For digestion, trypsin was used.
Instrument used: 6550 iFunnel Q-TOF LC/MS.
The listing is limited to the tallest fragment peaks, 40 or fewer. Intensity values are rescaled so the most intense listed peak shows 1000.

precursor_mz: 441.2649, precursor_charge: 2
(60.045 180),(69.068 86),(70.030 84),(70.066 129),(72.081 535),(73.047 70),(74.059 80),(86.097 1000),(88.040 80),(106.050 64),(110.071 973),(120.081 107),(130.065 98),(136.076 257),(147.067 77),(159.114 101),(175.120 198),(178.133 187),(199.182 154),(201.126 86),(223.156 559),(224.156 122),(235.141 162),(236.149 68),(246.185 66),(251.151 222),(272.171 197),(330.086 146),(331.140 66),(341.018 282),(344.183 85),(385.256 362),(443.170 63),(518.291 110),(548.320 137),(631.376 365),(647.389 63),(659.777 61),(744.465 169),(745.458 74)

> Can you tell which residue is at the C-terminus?
R = arginine.

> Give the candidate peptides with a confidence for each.
HILETIR
Confidence in the match: 95%
Other candidates: none

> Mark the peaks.
imm. T at 74.059, imm. L/I at 86.097, imm. H at 110.071, y1 at 175.120, a2 at 223.156, b2 at 251.151, int. LET at 344.183, y4 at 518.291, y5 at 631.376, y6 at 744.465

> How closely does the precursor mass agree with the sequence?
Calc. m/z 441.2638, error +2.5 ppm.

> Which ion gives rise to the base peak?
That's imm. L/I at m/z 86.097, in other words the immonium ion of leucine or isoleucine.

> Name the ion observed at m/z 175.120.
The peak at m/z 175.120 is assigned to y1, which represents the last residue (R), charge 1+.